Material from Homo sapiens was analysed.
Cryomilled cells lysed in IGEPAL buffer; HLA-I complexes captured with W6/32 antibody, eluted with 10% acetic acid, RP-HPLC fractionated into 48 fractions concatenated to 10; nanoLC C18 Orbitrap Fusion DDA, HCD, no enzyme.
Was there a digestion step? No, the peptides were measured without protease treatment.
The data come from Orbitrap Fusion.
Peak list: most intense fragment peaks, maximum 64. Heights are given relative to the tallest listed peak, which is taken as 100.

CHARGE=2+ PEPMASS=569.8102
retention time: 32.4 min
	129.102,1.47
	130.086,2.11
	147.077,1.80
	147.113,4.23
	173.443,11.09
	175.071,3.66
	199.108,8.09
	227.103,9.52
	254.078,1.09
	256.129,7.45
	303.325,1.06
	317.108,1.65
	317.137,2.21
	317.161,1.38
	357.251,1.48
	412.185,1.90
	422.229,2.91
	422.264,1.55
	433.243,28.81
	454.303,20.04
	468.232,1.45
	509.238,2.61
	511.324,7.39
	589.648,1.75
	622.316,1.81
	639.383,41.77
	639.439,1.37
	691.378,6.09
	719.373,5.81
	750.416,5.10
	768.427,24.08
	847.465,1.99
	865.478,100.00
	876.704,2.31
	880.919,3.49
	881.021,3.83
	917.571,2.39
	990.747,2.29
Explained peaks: y1 +K 147.113, y3 +PI 357.251, y4 +P 454.303, y5 +G 511.324, y7 +AG 639.383, y8 +E 768.427, y9 +P 865.478, y9(2+) 433.243, b2 +SS 175.071, y1-18 129.102, y1-17 130.086, y8-18 750.416, y9-18 847.465, b3-18 256.129, a2 147.077, internal-PE-28 199.108, internal-PE 227.103, internal-PEAGG 412.185, internal-PEAGGP 509.238
Rank 1: SSVPEAGGPPIK
Conf.: confident
Modifications: none
Theoretical neutral mass: 1137.6030 Da
Bond coverage: 8 of 11
Protein: BPTF-associated chromatin complex component 1 (BACC1, Q8IXM2)
Species: Homo sapiens
Neutral mass: 1137.606 Da
Order not shown by the fragments: A6-G7, P10-I11